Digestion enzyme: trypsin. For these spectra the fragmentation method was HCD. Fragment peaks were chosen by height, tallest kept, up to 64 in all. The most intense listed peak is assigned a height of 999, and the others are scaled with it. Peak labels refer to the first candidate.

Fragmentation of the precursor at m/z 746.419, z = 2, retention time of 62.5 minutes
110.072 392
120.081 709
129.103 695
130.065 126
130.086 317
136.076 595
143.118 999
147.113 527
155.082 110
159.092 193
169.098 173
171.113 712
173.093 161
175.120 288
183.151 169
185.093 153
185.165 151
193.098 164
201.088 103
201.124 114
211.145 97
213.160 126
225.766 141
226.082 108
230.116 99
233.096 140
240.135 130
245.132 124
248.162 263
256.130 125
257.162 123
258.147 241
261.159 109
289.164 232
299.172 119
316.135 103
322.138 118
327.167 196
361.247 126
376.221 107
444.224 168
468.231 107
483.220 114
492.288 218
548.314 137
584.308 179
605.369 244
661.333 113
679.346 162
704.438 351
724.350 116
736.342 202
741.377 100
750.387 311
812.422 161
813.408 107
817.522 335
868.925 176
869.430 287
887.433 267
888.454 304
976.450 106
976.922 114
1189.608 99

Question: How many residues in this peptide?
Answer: Peptide length = 13 residues.

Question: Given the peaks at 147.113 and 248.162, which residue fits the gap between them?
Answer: The observed gap, 101.049, agrees with the residue mass of threonine (T), 101.048.

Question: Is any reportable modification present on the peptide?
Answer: No, none to report.

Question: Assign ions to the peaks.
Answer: 147.11 y(1), 248.16 y(2), 361.25 y(3), 492.29 y(4), 605.37 y(5), 704.44 y(6), 817.52 y(7), 171.11 b(2), 129.10 y(1)-H2O, 130.09 y(1)-NH3, 143.12 a(2), 120.08 immonium F

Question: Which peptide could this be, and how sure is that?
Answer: VAENNFIVIMLTK
Chance of being right: 99%
Lower-ranked matches: none close

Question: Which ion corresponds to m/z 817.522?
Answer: m/z 817.522 corresponds to y(7), i.e. the last 7 residues (IVIMLTK), charge 1+.

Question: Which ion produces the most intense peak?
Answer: m/z 143.118 is due to a(2), that is, the first 2 residues (VA), charge 1+, minus CO.

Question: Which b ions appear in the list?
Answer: b2.